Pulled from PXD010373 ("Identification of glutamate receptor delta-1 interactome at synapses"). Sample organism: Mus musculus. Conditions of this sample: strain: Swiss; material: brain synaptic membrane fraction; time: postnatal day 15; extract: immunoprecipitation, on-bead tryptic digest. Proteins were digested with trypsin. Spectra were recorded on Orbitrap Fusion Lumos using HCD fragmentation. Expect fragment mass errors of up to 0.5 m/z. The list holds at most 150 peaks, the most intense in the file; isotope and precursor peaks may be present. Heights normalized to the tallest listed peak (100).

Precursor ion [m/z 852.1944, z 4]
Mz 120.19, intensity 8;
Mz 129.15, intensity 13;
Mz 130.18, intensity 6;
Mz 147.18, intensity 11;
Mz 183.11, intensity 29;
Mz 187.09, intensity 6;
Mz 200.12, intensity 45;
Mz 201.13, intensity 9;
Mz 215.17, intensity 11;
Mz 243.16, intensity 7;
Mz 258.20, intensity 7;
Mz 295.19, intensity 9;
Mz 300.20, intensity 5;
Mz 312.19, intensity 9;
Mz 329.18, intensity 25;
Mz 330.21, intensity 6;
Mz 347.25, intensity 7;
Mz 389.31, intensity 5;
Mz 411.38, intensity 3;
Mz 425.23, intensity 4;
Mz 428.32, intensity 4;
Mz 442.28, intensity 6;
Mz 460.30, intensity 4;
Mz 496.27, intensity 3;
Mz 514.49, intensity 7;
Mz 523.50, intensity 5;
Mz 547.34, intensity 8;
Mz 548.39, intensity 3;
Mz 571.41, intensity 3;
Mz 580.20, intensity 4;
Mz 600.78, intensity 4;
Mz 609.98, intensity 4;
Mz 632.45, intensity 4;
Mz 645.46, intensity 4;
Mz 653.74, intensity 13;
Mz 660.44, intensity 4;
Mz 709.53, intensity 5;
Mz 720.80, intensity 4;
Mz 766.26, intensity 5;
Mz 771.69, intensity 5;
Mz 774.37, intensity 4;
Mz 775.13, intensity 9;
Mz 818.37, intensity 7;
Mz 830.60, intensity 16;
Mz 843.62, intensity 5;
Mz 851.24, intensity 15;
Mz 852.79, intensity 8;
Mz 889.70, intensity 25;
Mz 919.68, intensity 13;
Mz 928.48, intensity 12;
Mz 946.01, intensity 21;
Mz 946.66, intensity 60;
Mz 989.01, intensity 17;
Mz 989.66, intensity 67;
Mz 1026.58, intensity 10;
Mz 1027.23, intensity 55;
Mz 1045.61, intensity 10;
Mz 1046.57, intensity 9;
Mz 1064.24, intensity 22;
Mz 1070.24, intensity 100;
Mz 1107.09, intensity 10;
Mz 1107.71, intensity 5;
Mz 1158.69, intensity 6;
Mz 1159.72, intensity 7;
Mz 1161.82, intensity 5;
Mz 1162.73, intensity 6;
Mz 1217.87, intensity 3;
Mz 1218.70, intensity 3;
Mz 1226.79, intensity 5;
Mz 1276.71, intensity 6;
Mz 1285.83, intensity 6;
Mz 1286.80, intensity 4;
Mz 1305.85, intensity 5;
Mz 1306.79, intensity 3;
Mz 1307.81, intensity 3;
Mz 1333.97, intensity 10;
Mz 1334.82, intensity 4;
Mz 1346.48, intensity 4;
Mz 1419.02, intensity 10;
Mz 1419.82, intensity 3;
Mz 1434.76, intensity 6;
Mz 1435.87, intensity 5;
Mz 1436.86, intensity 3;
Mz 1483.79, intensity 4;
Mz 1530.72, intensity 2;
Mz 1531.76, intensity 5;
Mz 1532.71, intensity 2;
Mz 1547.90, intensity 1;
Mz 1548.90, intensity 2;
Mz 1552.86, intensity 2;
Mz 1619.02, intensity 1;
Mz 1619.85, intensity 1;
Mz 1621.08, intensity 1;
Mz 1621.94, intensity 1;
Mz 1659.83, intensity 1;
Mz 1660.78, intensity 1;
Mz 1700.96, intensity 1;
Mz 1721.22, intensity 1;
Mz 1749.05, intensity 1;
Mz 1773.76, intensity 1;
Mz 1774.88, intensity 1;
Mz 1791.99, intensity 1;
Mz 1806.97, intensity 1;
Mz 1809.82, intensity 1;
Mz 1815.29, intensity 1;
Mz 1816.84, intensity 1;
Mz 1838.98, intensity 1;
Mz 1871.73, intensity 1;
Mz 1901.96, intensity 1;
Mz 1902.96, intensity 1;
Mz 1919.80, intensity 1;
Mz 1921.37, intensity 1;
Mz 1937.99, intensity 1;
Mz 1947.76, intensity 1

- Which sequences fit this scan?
  #1 AQELEGLDVEYRGQAQAIEFLKEQISLAEK [0.98]

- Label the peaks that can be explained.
  immonium F 120.19
y1-H2O 129.15
y1 147.18
b2-NH3 183.11
b2 200.12
y2-H2O 258.20
b3-NH3 312.19
b3 329.18
y3 347.25
b4-NH3 425.23
y4 460.30
y9²⁺ 523.50
y5 547.34
y5 13C 548.39
b5 571.41
y11²⁺ 653.74
y6 660.44
b15²⁺ or b22³⁺ 830.60
y25³⁺ 946.01
y26³⁺ 989.01
y27³⁺ 1026.58
y9 1045.61
y10 1158.69
y20²⁺ 1161.82
y11 1305.85
y11 13C 1306.79
y12 1434.76
y12 13C 1435.87
b15 1659.83

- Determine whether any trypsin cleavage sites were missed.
  2 found, after R12 and K22.